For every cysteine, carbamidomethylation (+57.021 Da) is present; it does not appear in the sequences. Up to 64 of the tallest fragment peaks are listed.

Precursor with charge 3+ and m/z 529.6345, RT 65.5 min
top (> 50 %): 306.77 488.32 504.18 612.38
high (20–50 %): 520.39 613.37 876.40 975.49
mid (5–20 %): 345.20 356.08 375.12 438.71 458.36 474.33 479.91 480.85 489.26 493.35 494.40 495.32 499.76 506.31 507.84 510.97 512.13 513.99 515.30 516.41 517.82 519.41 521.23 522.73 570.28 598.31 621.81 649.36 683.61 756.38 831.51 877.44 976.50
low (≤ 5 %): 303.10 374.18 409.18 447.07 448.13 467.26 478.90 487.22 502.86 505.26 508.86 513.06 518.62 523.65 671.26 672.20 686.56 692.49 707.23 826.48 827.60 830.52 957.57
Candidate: VGVAGTIYDVPGIVAR
Confidence in the match: 0.90
PTMs: none
Precursor mass error: -0.7 ppm
Explained intensity: 49%
Cleavages seen: 7 of 15
Observed mass: 1585.882 Da
Fragment assignments: {"y6²⁺": 306.77, "y3": 345.20, "y4": 458.36, "b6-H2O": 467.26, "b10²⁺": 488.32, "y9²⁺": 495.32, "y5": 515.30, "b7": 598.31, "y6": 612.38, "y6+i": 613.37, "b13²⁺ or y12-H2O²⁺": 621.81, "y8": 826.48, "b9": 876.40, "b9+i": 877.44, "b10": 975.49, "b10+i": 976.50}

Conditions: Protease used: trypsin. Fragmentation was done with CID. Expect fragment mass errors of up to 0.5 m/z.